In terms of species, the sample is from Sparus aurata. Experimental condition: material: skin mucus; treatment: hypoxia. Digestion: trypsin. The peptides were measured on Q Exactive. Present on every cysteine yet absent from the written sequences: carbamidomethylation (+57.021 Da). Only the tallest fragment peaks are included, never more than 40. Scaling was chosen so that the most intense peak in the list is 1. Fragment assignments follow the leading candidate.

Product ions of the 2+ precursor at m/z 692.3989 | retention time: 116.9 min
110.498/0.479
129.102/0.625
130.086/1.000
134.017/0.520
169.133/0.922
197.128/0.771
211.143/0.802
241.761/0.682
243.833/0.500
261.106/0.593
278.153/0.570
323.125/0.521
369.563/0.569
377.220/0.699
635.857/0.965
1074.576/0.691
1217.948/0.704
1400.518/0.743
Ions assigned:
278.153  y2 +MK
377.220  y3 +V
1074.576  y9
635.857  y11^2+ +PV
211.143  b2 +IP
129.102  y1-H2O
130.086  y1-NH3
Proposed sequence: IPVNEVELLVMK
Chance of being right: 90%
Theoretical neutral mass: 1382.7843 Da; Intensity explained: 43%; Bonds covered: 5 of 11; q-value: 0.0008; Protein match: 26S proteasome non-ATPase regulatory subunit 13 (PSMD13, A0A671WTY6); Taxon: Sparus aurata; Precursor neutral mass: 1382.783 Da; Order taken from the database: N4-L9, M11-K12